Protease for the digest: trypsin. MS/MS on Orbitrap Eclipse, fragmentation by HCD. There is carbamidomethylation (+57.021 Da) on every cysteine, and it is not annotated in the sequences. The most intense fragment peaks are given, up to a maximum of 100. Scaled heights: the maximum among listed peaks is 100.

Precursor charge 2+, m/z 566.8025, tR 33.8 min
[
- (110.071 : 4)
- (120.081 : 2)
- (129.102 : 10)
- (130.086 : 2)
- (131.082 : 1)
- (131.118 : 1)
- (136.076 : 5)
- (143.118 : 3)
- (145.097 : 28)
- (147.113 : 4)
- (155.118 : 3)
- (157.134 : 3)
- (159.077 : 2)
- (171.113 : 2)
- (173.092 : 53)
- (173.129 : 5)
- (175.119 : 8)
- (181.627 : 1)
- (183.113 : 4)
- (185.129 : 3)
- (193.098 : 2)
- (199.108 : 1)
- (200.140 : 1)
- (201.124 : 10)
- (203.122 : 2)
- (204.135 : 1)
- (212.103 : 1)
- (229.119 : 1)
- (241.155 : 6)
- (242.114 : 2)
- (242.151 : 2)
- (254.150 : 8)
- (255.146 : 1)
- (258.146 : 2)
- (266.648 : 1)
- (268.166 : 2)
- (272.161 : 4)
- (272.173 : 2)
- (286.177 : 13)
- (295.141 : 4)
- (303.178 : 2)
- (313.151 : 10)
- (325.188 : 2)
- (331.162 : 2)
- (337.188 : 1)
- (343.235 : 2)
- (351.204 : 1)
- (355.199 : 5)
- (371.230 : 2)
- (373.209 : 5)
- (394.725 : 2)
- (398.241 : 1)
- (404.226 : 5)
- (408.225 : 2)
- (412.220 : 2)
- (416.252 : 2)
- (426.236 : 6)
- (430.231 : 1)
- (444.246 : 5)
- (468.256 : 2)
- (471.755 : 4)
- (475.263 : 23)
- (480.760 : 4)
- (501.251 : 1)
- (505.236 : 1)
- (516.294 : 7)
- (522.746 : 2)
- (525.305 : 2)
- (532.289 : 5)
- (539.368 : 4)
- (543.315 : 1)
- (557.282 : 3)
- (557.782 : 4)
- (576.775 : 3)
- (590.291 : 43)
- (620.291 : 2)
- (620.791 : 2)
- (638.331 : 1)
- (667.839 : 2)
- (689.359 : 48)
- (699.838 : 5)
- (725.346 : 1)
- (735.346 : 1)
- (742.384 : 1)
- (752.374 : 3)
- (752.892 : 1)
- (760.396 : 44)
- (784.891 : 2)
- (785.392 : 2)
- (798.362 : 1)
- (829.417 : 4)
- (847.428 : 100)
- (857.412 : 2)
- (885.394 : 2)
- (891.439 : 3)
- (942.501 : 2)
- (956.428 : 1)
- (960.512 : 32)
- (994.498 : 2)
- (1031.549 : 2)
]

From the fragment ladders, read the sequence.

Precursor neutral mass is 1131.590 Da (m/z 566.8025, charge state 2+).

y-ion series, C-terminus onward, starting at 19.018 (water plus a proton):
y1 175.119: +156.101 = R
y2 303.178: +128.059 = Q
y3 404.226: +101.048 = T
y4 475.263: +71.037 = A
y5 590.291: +115.028 = D
y6 689.359: +99.068 = V
y7 760.396: +71.037 = A
y8 847.428: +87.032 = S
y9 960.512: +113.084 = L/I
y10 1031.549: +71.037 = A
From the end of the y ladder to the whole peptide (MH+): 101.05 = T

The b series is read from the N-terminus and starts from a proton (1.007):
b2 173.092: +172.085 = possibly A + T
b3 286.177: +113.085 = L/I
b4 373.209: +87.032 = S
b5 444.246: +71.037 = A
b6 543.315: +99.069 = V

The peptide assignment is TALSAVDATQR, for which the calculated mass is 1131.588 Da. These steps cannot tell L from I.

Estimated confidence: confident, 99%
Annotated peaks:
y8+: 847.428
b2+: 173.092
y6+: 689.359
y7+: 760.396
y5+: 590.291
y9+: 960.512
a2+: 145.097
y4+: 475.263
b3+: 286.177
LS internal: 201.124
ALS-H2O internal: 254.150
y1+: 175.119
b5-H2O+: 426.236
b4-H2O+: 355.199
y3+: 404.226
b4+: 373.209
LS-CO internal: 173.129
b5+: 444.246
ALS internal: 272.161
y9++: 480.760
y8-H2O+: 829.417
y9-H2O++: 471.755
LS-H2O internal: 183.113
AL-CO internal: 157.134
AL internal: 185.129
AV-CO internal: 143.118
SA internal: 159.077
y2+: 303.178
y9-H2O+: 942.501
SAV internal: 258.146
AV internal: 171.113
b6-H2O+: 525.305
LSAV internal: 371.230
y10+: 1031.549
b3-H2O+: 268.166
a5+: 416.252
b6+: 543.315
SA-CO internal: 131.082
y7-H2O+: 742.384